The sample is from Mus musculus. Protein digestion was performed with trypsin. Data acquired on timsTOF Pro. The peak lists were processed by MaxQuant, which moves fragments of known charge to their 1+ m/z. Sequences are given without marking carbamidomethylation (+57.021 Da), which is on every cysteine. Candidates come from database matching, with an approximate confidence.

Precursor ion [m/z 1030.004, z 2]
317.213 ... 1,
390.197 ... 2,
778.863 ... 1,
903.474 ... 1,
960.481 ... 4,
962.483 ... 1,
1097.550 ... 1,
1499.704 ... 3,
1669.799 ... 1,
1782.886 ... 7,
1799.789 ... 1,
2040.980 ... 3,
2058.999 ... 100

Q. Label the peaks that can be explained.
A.
317.213: y3+
390.197: b3+
778.863: y14++
903.474: y8+
960.481: y9+
962.483: b8+
1097.550: y10+
1499.704: y13+
1669.799: y15+
1782.886: y16+
1799.789: b16+
2058.999: p+

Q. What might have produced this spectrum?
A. FELLGCELHGCSEPLGLK
P(correct): 0.99